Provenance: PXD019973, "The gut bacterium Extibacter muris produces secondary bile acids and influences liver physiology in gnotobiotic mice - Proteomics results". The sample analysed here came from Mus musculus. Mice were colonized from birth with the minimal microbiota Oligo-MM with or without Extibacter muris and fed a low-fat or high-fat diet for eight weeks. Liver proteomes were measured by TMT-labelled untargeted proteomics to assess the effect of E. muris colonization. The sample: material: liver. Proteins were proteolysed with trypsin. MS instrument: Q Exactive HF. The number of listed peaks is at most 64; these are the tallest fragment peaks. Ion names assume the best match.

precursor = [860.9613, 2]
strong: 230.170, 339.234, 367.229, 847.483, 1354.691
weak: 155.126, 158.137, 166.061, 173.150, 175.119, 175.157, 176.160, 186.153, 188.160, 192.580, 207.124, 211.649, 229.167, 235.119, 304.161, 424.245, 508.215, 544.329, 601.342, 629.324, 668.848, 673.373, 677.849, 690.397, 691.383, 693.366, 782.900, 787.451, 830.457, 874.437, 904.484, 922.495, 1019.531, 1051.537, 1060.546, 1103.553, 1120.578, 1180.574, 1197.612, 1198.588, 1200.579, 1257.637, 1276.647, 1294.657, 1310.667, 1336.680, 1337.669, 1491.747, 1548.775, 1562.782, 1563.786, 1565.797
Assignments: y1 at 175.119; y2 at 304.161; y5 at 847.483; y5^2 at 424.245; y7 at 1019.531; y8 at 1120.578; y9 at 1257.637; y9^2 at 629.324; y10 at 1354.691; y10^2 at 677.849; b1 at 367.229; b3 at 601.342; b6 at 874.437; y5-NH3 at 830.457; y8-NH3 at 1103.553; y10-H2O at 1336.680; y10-NH3 at 1337.669; y10-H2O^2 at 668.848; a1 at 339.234; internal PH-CO at 207.124; internal PH at 235.119; internal PHTGD at 508.215; internal GK[TMT6plex]E at 544.329; internal GK[TMT6plex]EE at 673.373; cleaved tag at 230.170
Peptide call: [TMT6plex]-HPHTGDGK[TMT6plex]EER
Certainty: very high
PTMs: a TMT 6/10/11-plex tag on the N-terminus and a TMT 6/10/11-plex tag on K8
Formula: C67[13C]8H119N21[15N]2O23
Calculated monoisotopic mass: 1719.9058 Da
Intensity explained: 74%
Backbone bonds with an ion: 7 of 10
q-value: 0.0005
Source protein: Death-associated protein 1 (Dap, Q91XC8)
Location: 30-40
Taxon: Mus musculus
Order not shown by the fragments: G5-D6, G7-E9